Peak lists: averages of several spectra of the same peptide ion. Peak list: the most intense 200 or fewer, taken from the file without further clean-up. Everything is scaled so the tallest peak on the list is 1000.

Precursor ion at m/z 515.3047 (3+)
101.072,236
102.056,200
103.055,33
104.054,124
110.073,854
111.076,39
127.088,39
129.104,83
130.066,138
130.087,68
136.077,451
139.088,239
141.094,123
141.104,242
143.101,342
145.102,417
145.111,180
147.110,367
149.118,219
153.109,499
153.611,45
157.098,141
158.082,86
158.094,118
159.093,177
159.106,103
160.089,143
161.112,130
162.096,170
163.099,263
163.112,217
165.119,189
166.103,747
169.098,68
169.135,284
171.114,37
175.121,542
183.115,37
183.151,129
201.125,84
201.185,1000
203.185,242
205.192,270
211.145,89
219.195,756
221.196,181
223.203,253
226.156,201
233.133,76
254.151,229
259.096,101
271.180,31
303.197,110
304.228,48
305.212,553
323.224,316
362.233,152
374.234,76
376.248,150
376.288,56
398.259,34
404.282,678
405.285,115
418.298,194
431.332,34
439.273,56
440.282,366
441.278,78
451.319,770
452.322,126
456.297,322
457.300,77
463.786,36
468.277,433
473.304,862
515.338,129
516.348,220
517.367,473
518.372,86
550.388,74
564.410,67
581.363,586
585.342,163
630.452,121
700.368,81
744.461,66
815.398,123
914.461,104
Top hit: [+304.2054]-VLIVDDEPLAR
Certainty: 0.90
Close rivals: nothing close
Formula: C62[13C]7H118N17[15N]O21; Bonds covered: 8 of 10; Protein: Transcriptional regulatory protein BtsR (btsR, P0AFT5); Organism: Escherichia coli
Peak labels: {"404.282": "b1", "305.212": "intact tag", "175.121": "y1", "517.367": "b2", "456.297": "y4", "102.056": "immonium E", "585.342": "y5", "815.398": "y7", "630.452": "b3", "158.094": "y1-NH3", "405.285": "b1 M+1", "914.461": "y8", "518.372": "b2 M+1", "700.368": "y6", "457.300": "y4 M+1", "376.288": "a1", "439.273": "y4-NH3"}

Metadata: Derived from Escherichia coli. Spectra were acquired by HCD fragmentation.